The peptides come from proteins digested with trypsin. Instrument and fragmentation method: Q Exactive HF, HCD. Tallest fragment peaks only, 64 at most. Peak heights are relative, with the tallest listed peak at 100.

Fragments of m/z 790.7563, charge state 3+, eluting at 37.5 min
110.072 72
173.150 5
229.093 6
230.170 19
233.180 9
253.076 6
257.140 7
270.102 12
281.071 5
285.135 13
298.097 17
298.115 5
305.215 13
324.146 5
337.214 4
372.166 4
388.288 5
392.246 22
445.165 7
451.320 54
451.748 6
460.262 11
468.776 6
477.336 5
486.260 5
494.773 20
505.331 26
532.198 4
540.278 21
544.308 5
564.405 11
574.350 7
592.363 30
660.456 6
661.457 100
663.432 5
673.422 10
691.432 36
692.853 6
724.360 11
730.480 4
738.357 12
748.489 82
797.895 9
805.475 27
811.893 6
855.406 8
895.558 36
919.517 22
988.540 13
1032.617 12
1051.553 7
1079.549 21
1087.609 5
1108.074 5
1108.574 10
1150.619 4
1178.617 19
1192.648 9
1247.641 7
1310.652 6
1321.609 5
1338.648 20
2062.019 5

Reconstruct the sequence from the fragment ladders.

Taking the precursor at m/z 790.7563 with its charge of 3+, we get a neutral mass of 2369.247 Da.

Reading from the C-terminal end, the y series starts at water plus a proton (19.018):
y1 451.320: +432.302 = K(+304.21)
y2 564.405: +113.085 = L/I
y3 661.457: +97.052 = P
y4 748.489: +87.032 = S
y5 895.558: +147.069 = F
y6 1032.617: +137.059 = H
y7 1192.648: +160.031 = C(+57.02)
What is left from the last y ion to MH+: 1177.61 = a gap, not read here

For the b series, read from the N-terminus and start from a proton (1.007):
b1 392.246: +391.239 = S with the terminal +304.21
b2 505.331: +113.085 = L/I
b3 592.363: +87.032 = S
b4 691.432: +99.069 = V
b5 805.475: +114.043 = N
b6 919.517: +114.042 = N
b7 1079.549: +160.032 = C(+57.02)
b8 1178.617: +99.068 = V
b9 1338.648: +160.031 = C(+57.02)

Match: (tmtpro)-SISVNNC(cam)VC(cam)HFSPLK(tmtpro), calculated mass 2369.248 Da. The mass differences alone cannot distinguish L from I.

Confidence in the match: 0.99
Annotated peaks: 110.07 is immonium H, 229.09 is internal-NN, 257.14 is internal-HF-CO, 270.10 is internal-C(cam)H-CO, 285.14 is internal-HF, 298.10 is internal-C(cam)H, 305.22 is cleaved tag, 372.17 is internal-HFS, 392.25 is b1, 445.17 is internal-C(cam)HF, 451.32 is y1, 477.34 is a2, 505.33 is b2, 532.20 is internal-C(cam)HFS, 564.41 is y2, 574.35 is b3-H2O, 592.36 is b3, 661.46 is y3, 663.43 is a4, 673.42 is b4-H2O, 691.43 is b4, 730.48 is y4-H2O, 738.36 is b10^2, 748.49 is y4, 805.48 is b5, 811.89 is b11^2, 855.41 is b12^2, 895.56 is y5, 919.52 is b6, 1032.62 is y6, 1051.55 is a7, 1079.55 is b7, 1150.62 is a8, 1178.62 is b8, 1192.65 is y7, 1310.65 is a9, 1321.61 is b9-NH3, 1338.65 is b9